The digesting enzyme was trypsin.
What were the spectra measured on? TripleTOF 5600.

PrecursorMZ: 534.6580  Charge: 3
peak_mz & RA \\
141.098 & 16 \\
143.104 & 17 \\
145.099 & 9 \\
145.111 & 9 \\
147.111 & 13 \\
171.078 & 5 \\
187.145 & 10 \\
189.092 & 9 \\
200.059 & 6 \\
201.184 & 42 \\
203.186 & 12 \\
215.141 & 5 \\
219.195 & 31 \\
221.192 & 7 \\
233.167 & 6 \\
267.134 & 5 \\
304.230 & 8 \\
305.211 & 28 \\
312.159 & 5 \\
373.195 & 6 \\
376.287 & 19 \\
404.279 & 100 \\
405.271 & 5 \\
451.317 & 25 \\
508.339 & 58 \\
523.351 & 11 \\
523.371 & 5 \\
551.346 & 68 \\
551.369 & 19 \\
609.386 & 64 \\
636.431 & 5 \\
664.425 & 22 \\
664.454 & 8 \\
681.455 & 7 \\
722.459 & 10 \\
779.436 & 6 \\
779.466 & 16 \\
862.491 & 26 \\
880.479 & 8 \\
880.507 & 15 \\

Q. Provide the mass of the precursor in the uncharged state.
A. The neutral mass is 1600.952 Da, from (m/z − 1.00728) × 3.

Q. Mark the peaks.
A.
- 451.32: y1
- 508.34: y2
- 609.39: y3
- 722.46: y4
- 404.28: b1
- 551.35: b2
- 664.43: b3
- 779.47: b4
- 880.51: b5
- 862.49: b5-18
- 376.29: a1
- 523.35: a2
- 636.43: a3
- 305.21: intact tag

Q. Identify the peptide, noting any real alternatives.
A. (itraq8)-VFLN(deam)TITGK(itraq8) 0.99